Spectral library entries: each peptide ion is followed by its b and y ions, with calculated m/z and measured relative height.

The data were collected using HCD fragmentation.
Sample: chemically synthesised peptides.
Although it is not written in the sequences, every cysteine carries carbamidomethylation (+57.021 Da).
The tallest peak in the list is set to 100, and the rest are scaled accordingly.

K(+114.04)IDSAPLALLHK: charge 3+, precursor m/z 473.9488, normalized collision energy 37
mz:147.113 | height:12 | ion:y1
mz:284.172 | height:75 | ion:y2
mz:291.192 | height:3 | ion:y5^2
mz:356.229 | height:8 | ion:b2
mz:363.693 | height:3 | ion:b6^2
mz:396.261 | height:23 | ion:y7^2
mz:397.256 | height:29 | ion:y3
mz:471.256 | height:10 | ion:b3
mz:475.295 | height:2 | ion:y9^2
mz:510.340 | height:24 | ion:y4
mz:558.288 | height:20 | ion:b4
mz:581.377 | height:79 | ion:y5
mz:629.325 | height:100 | ion:b5
mz:694.461 | height:37 | ion:y6
mz:726.378 | height:4 | ion:b6
mz:791.514 | height:29 | ion:y7
mz:839.462 | height:4 | ion:b7
mz:949.583 | height:3 | ion:y9
mz:1064.610 | height:2 | ion:y10

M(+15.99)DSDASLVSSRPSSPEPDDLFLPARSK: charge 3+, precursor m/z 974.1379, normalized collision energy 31
mz:147.113 | height:3 | ion:y1
mz:263.070 | height:34 | ion:b2
mz:350.102 | height:13 | ion:b3
mz:465.129 | height:20 | ion:b4
mz:536.166 | height:17 | ion:b5
mz:558.336 | height:43 | ion:y5
mz:623.198 | height:9 | ion:b6
mz:629.843 | height:20 | ion:y11^2
mz:671.420 | height:19 | ion:y6
mz:736.282 | height:8 | ion:b7
mz:742.891 | height:9 | ion:y13^2
mz:786.407 | height:4 | ion:y14^2
mz:818.488 | height:23 | ion:y7
mz:835.350 | height:7 | ion:b8
mz:878.449 | height:8 | ion:y16^2
mz:931.572 | height:26 | ion:y8
mz:1000.016 | height:17 | ion:y18^2
mz:1043.532 | height:100 | ion:y19^2
mz:1046.599 | height:18 | ion:y9
mz:1093.066 | height:86 | ion:y20^2
mz:1149.608 | height:39 | ion:y21^2
mz:1193.124 | height:70 | ion:y22^2
mz:1228.643 | height:27 | ion:y23^2
mz:1258.679 | height:31 | ion:y11
mz:1286.156 | height:28 | ion:y24^2
mz:1329.672 | height:23 | ion:y25^2
mz:1387.186 | height:6 | ion:y26^2
mz:1387.651 | height:11 | ion:b26^2
mz:1436.632 | height:3 | ion:b14
mz:1484.774 | height:4 | ion:y13

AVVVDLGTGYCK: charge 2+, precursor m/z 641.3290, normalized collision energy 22
mz:147.113 | height:8 | ion:y1
mz:171.113 | height:73 | ion:b2
mz:270.181 | height:93 | ion:b3
mz:307.143 | height:13 | ion:y2
mz:369.250 | height:25 | ion:b4
mz:470.207 | height:6 | ion:y3
mz:484.277 | height:19 | ion:b5
mz:506.742 | height:8 | ion:y9^2
mz:527.228 | height:17 | ion:y4
mz:556.276 | height:57 | ion:y10^2
mz:597.361 | height:19 | ion:b6
mz:605.810 | height:3 | ion:y11^2
mz:628.276 | height:18 | ion:y5
mz:654.382 | height:6 | ion:b7
mz:685.297 | height:77 | ion:y6
mz:755.430 | height:5 | ion:b8
mz:798.381 | height:30 | ion:y7
mz:812.451 | height:2 | ion:b9
mz:913.408 | height:100 | ion:y8
mz:975.515 | height:2 | ion:b10
mz:1012.477 | height:94 | ion:y9
mz:1111.545 | height:59 | ion:y10
mz:1135.545 | height:2 | ion:b11